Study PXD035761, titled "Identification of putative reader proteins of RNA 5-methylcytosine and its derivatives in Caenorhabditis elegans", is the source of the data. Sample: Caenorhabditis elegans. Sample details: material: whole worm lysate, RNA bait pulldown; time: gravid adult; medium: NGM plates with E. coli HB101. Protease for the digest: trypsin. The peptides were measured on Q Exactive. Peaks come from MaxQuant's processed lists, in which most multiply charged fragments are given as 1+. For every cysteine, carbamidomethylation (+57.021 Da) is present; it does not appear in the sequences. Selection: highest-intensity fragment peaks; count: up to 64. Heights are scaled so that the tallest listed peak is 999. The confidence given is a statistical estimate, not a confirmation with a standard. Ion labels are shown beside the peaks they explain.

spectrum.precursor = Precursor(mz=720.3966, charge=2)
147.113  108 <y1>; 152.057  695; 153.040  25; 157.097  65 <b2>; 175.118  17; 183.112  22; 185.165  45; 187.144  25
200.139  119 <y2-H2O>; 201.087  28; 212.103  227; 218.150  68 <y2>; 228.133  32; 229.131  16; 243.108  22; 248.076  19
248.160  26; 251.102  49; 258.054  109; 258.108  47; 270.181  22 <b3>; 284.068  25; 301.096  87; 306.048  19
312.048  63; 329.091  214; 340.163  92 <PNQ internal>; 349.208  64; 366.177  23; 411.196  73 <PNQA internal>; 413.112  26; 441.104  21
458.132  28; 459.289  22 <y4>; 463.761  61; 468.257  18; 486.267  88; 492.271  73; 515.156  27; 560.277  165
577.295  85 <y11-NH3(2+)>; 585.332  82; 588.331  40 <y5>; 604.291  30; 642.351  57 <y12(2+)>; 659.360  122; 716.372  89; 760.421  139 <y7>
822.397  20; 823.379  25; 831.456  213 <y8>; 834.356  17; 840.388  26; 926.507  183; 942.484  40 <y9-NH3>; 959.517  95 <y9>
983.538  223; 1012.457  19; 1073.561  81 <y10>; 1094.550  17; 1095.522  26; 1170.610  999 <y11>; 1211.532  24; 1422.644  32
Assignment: GVIPNQATAEQIAK
Confidence in the match: 0.99
Modifications: none
Elemental formula: C62H106N18O21
Intensity explained: 41%
Protein match: Tight junction protein ZO-1 (zoo-1, Q8I103)
Protein positions: 478-491
Protein's organism: Caenorhabditis elegans
Observed mass: 1438.779 Da
Order not shown by the fragments: G1-V2, T8-A9, Q11-I12